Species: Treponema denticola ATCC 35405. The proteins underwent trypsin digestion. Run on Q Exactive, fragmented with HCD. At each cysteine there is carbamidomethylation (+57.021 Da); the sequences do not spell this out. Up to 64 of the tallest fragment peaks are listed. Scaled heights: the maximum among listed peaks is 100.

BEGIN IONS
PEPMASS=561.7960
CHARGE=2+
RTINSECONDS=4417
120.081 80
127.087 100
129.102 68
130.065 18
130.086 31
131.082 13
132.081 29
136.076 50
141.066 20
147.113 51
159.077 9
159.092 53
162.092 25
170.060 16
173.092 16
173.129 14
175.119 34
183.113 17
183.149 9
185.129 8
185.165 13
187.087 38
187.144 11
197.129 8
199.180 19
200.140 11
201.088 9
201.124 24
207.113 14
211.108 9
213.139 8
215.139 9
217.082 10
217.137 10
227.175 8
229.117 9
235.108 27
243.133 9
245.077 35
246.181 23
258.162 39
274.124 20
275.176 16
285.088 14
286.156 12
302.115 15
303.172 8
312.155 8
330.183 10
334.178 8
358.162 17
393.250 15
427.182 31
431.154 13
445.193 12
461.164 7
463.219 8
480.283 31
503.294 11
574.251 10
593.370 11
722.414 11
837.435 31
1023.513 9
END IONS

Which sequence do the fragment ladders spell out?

Neutral precursor mass: 1121.577 Da, from m/z 561.7960 at charge 2+.

Series: y; read from: C-terminus; start: water plus a proton (19.018):
y1 147.113: +128.095 = K
y2 246.181: +99.068 = V
y3 393.250: +147.069 = F
y4 480.283: +87.033 = S
y5 593.370: +113.087 = L/I
y6 722.414: +129.044 = E
y7 837.435: +115.021 = D
y8 1023.513: +186.078 = W
From the last y ion to the whole peptide (MH+): 99.07 = V

Sequence matched: VWDEISFVK (theoretical mass 1121.576 Da). The ladders do not distinguish L from I.

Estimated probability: 99%
Identified fragments: immonium F at 120.081; y1-H2O at 129.102; y1-NH3 at 130.086; y1 at 147.113; immonium W at 159.092; y2 at 246.181; a2 at 258.162; b2 at 286.156; int(SFV) at 334.178; int(DEI) at 358.162; y3 at 393.250; int(WDE) at 431.154; int(DEIS) at 445.193; y4 at 480.283; y5 at 593.370; y6 at 722.414; y7 at 837.435; y8 at 1023.513